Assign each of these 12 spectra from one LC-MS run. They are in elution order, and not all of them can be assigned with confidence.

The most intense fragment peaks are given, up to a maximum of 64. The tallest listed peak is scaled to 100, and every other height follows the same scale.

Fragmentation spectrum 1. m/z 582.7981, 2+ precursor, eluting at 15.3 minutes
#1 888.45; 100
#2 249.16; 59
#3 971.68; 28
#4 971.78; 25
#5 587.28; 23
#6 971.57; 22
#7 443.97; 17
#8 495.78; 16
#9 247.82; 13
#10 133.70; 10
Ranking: {"YISTIHSDTK": 0.60, "anything else": 0.40}
Ions assigned:
888.45  y8
249.16  a2
587.28  y5

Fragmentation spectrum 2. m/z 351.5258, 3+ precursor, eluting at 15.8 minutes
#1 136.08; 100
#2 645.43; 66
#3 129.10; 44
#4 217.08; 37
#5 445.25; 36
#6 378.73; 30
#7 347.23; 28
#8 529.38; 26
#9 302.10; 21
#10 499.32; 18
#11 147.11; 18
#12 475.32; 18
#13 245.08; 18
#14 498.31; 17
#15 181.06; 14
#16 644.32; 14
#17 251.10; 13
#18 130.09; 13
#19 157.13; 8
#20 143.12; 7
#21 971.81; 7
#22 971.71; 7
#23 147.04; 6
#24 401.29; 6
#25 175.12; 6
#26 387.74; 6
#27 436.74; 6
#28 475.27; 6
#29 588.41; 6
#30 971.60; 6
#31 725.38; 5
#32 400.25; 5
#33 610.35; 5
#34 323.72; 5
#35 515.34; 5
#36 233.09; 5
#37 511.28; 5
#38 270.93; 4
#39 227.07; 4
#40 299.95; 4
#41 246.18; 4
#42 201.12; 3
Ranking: {"YDEGLKTVK": 0.99}
Calculated mass: 1051.5550 Da
Ions assigned:
136.08  imm Y
645.43  y6
129.10  y1-H2O
217.08  DE-CO internal
445.25  y8²⁺
378.73  y7-H2O²⁺
347.23  y3
302.10  DEG internal
147.11  y1
475.32  y4
245.08  DE internal
251.10  a2
130.09  y1-NH3
387.74  y7²⁺
436.74  y8-NH3²⁺
588.41  y5
400.25  GLKT internal
227.07  DE-H2O internal
246.18  y2
201.12  TV internal

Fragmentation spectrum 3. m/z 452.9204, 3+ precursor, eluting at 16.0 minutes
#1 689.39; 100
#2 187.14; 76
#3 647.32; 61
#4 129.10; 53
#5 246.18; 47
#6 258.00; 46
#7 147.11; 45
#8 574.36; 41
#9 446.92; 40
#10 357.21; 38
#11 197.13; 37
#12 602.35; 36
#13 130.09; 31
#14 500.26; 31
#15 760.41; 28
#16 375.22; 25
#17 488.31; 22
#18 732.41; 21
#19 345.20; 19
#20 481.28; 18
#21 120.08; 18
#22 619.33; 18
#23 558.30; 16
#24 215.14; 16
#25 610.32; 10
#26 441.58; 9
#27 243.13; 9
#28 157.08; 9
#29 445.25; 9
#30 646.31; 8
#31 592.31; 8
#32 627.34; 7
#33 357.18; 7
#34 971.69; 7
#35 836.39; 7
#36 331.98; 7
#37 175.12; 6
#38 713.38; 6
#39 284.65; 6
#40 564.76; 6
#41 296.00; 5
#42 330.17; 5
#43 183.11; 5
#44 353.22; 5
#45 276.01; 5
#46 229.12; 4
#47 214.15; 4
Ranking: {"QLKQEQNIEVK": 0.99}
Calculated mass: 1355.7409 Da
Species: Spironucleus salmonicida
Ions assigned:
129.10  y1-H2O
246.18  y2
147.11  y1
446.92  precursor-H2O³⁺
357.21  y3-H2O
602.35  y5
130.09  y1-NH3
375.22  y3
488.31  y4
481.28  b4-NH3
558.30  y9²⁺
610.32  b5-NH3
627.34  b5
357.18  NIE internal
713.38  y6-NH3
353.22  b3-NH3
214.15  a2

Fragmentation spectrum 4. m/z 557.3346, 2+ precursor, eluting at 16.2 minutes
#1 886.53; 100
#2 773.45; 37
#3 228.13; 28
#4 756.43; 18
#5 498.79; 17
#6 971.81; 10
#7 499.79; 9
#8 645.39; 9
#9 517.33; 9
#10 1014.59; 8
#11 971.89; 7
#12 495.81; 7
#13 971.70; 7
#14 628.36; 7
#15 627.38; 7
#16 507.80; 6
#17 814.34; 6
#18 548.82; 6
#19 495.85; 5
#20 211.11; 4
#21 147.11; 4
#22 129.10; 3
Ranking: {"VQIQQKLEK": 0.99}
Calculated mass: 1112.6554 Da
Species: Spironucleus salmonicida
Ions assigned:
886.53  y7
773.45  y6
228.13  b2
756.43  y6-NH3
498.79  y8-H2O²⁺
645.39  y5
517.33  y4
1014.59  y8
628.36  y5-NH3
627.38  y5-H2O
507.80  y8²⁺
548.82  precursor-NH3²⁺
211.11  b2-NH3
147.11  y1
129.10  y1-H2O

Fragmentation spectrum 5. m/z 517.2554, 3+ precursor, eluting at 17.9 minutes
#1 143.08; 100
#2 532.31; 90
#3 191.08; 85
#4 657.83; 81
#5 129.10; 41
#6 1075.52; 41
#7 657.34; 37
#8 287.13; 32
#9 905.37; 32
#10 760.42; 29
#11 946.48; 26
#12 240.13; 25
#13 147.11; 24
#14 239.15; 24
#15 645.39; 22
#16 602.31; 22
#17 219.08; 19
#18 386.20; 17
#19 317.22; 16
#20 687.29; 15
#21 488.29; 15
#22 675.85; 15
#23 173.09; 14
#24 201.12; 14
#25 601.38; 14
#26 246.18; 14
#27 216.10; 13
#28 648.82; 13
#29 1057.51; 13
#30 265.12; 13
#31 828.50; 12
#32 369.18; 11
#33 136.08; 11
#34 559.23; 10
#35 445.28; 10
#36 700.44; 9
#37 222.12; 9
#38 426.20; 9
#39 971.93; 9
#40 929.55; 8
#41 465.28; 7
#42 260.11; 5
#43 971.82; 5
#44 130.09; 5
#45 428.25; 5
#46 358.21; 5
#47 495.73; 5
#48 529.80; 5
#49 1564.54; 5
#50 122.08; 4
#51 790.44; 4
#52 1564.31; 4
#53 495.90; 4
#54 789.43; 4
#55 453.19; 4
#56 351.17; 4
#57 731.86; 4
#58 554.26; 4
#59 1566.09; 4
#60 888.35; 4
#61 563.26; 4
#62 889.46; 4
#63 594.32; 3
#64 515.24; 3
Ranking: {"SMQKEGEDISQAVK": 0.99}
Calculated mass: 1548.7454 Da
Ions assigned:
532.31  y5
191.08  a2
657.83  y12-NH3²⁺
129.10  y1-H2O
1075.52  y10
657.34  y12-H2O²⁺
287.13  SQA internal
905.37  b8
760.42  y7
946.48  y9
147.11  y1
645.39  y6
602.31  y11²⁺
219.08  b2
386.20  QKE internal
317.22  y3
201.12  IS internal
246.18  y2
216.10  SQ internal
1057.51  y10-H2O
445.28  y4
260.11  MQ internal
130.09  y1-NH3
428.25  y4-NH3
453.19  b8²⁺
731.86  y13²⁺
889.46  y8

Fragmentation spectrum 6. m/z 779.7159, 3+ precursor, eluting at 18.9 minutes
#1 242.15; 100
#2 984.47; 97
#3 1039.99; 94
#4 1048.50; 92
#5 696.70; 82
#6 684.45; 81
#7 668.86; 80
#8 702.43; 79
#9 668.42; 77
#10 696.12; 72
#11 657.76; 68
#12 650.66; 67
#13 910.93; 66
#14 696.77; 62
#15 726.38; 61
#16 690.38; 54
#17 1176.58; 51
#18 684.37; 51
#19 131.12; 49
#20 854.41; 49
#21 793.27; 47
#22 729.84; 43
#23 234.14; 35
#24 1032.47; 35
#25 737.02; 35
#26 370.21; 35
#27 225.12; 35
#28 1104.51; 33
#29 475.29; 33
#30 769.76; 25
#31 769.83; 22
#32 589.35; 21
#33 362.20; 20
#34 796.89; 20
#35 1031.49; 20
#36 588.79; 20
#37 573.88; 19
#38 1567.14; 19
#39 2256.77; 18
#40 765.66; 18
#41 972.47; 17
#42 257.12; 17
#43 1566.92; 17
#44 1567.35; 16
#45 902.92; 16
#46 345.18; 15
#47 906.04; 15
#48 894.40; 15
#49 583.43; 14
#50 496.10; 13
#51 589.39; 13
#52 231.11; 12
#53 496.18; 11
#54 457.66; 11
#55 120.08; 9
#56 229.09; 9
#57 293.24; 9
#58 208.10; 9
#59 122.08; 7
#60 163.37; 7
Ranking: {"LQQFNNSESLDENKSQIQSK": 0.90}
Calculated mass: 2336.1244 Da
Species: Spironucleus salmonicida
Ions assigned:
242.15  b2
984.47  y17²⁺
1039.99  y18-NH3²⁺
1048.50  y18²⁺
910.93  y16²⁺
690.38  y6
1176.58  y10
234.14  y2
370.21  b3
225.12  b2-NH3
475.29  y4
362.20  y3
796.89  y14²⁺
588.79  y10²⁺
345.18  y3-NH3
120.08  imm F

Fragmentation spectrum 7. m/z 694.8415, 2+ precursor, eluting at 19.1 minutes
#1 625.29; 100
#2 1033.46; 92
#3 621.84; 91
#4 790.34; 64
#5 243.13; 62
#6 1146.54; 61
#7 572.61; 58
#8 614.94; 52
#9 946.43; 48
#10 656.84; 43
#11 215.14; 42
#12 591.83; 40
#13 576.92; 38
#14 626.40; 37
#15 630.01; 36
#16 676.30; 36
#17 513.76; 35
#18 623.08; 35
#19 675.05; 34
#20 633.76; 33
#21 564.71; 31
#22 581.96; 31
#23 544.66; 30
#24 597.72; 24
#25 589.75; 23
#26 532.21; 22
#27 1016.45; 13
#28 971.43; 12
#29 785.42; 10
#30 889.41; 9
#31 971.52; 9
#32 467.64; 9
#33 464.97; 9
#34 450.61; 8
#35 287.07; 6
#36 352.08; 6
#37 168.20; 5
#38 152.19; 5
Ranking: {"IEISGVNGNGSGRE": 0.90}
Calculated mass: 1387.6692 Da
Species: Spironucleus salmonicida
Ions assigned:
1033.46  y11
790.34  y8
243.13  b2
1146.54  y12
946.43  y10
215.14  a2
676.30  y7
1016.45  y11-NH3
889.41  y9

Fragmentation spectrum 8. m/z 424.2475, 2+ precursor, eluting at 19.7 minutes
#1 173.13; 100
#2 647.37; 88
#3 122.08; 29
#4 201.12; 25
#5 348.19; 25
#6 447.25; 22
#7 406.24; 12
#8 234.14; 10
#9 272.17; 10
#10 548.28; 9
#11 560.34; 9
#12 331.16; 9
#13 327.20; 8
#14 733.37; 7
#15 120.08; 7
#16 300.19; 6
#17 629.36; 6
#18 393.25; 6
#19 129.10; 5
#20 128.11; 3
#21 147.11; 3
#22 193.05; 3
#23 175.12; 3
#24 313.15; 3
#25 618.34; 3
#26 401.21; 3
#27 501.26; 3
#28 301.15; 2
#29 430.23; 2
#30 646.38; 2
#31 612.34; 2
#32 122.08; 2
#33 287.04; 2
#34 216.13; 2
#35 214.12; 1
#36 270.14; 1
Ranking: {"SISLVNSK": 0.99}
Calculated mass: 846.4811 Da
Species: Spironucleus salmonicida
Ions assigned:
173.13  a2
647.37  y6
201.12  b2
348.19  y3
447.25  y4
234.14  y2
560.34  y5
331.16  y3-NH3
327.20  LVN internal
300.19  SLV internal
629.36  y6-H2O
129.10  y1-H2O
147.11  y1
301.15  VNS internal
430.23  y4-NH3
216.13  y2-H2O
214.12  VN internal
270.14  b3-H2O

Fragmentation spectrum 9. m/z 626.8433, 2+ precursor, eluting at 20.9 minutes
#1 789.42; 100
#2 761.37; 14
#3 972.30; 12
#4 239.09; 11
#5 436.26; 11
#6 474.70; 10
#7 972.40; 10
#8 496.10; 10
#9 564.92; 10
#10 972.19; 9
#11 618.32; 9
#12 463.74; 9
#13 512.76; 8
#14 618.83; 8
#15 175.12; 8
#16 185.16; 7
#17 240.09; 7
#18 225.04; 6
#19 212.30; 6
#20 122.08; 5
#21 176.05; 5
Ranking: {"IVNHPQIFER": 0.75, "anything else": 0.25}
Ions assigned:
789.42  y6
618.32  precursor-NH3²⁺
463.74  y7²⁺
175.12  y1
185.16  a2

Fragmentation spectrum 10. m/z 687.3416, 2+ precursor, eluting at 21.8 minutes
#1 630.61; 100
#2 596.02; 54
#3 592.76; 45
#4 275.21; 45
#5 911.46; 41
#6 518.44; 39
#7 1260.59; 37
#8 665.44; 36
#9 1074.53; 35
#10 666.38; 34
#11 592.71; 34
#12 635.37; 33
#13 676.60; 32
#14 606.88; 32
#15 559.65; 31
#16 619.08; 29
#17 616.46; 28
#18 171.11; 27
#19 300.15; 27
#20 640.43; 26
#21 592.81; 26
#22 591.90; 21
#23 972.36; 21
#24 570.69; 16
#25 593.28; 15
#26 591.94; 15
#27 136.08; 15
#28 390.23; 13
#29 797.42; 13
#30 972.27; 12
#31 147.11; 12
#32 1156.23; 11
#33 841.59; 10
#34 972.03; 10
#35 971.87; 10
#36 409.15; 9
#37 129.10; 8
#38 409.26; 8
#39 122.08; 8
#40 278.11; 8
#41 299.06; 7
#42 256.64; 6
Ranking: {"LGEYNMYIDKK": 0.99}
Calculated mass: 1372.6697 Da
Ions assigned:
275.21  y2
911.46  y7
1260.59  y10
1074.53  y8
666.38  y5
171.11  b2
300.15  b3
593.28  y9-H2O²⁺
136.08  imm Y
390.23  y3
797.42  y6
147.11  y1
409.15  YNM internal
129.10  y1-H2O

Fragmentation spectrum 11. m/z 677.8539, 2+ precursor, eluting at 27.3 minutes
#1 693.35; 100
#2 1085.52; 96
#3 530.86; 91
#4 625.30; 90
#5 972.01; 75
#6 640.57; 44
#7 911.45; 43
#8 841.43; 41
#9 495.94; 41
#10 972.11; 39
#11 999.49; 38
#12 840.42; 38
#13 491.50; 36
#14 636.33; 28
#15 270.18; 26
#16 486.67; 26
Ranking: {"GVISSAFGPSGTFK": 0.90}
Calculated mass: 1353.6929 Da
Species: Spironucleus salmonicida
Ions assigned:
693.35  y7
1085.52  y11
911.45  y9
840.42  y8
636.33  y6
270.18  b3

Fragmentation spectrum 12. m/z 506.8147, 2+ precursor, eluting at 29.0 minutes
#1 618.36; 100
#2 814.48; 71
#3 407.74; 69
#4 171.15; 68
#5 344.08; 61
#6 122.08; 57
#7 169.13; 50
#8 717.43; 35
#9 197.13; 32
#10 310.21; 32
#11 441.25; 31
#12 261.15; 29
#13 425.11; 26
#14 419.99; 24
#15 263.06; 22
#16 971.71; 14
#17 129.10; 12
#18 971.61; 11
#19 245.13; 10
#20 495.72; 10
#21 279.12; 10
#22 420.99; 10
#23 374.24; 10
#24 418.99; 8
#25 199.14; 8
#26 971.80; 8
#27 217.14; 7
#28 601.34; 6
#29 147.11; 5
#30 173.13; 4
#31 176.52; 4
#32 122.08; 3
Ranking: {"VVPVLMLNK": 0.99}
Calculated mass: 1011.6151 Da
Species: Spironucleus salmonicida
Ions assigned:
618.36  y5
814.48  y7
407.74  y7²⁺
171.15  a2
169.13  VP-CO internal
717.43  y6
197.13  VP internal
310.21  PVL internal
441.25  PVLM internal
261.15  y2
129.10  y1-H2O
245.13  LM internal
374.24  y3
199.14  b2
217.14  LM-CO internal
601.34  y5-NH3
147.11  y1

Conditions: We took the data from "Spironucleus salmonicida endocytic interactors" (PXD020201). Source organism: Spironucleus salmonicida. Conditions of this sample: extract: native anti-HA co-immunoprecipitation eluate. Protease: trypsin. What were the spectra measured on? Orbitrap Fusion Lumos.